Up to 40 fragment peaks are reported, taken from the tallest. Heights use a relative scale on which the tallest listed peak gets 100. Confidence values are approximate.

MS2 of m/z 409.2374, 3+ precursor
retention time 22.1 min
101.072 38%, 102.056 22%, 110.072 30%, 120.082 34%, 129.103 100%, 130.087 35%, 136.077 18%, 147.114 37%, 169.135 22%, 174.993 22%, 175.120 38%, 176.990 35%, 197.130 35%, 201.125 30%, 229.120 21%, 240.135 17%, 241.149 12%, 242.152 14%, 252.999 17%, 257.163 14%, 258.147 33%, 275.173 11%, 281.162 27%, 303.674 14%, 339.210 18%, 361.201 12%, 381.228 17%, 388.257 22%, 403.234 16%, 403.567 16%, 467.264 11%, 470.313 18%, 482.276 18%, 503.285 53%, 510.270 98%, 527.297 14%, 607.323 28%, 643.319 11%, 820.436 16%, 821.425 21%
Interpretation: QIREPVDLQK
P(correct): 0.99
Backbone bonds with an ion: 6 of 9
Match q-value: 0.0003
Source protein: Zinc finger protein 148 (ZNF148, Q9UQR1)
Observed mass: 1224.690 Da
Order not shown by the fragments: Q1-I2, R3-E4, P5-V6
Peak identities: y1 = 147.11 | y2 = 275.17 | y3 = 388.26 | y4 = 503.29 | b2 = 242.15 | b4 = 527.30 | y1-H2O = 129.10 | y1-NH3 = 130.09 | y2-H2O = 257.16 | y2-NH3 = 258.15 | b3-NH3 = 381.23 | b4-NH3 = 510.27 | b5-NH3 = 607.32 | b5-H2O++ = 303.67 | b7-H2O = 820.44 | b7-NH3 = 821.43 | b8-H2O++ = 467.26 | a1 = 101.07 | prec-H2O+++ = 403.23 | internal-PV-CO = 169.14 | internal-PV = 197.13 | internal-DL-CO = 201.13 | internal-DL = 229.12 | internal-REPV = 482.28 | immonium E = 102.06 | prec-H2O+++ isotope = 403.57

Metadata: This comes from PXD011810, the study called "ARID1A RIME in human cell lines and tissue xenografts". The biological source of the sample is Homo sapiens. Sample details: treatment: BRG1 immunoprecipitation; extract: chromatin-bound proteins (RIME); method: Q Exactive HF, data-dependent MS2, label-free. Proteolysis: trypsin. The fragments were produced by HCD.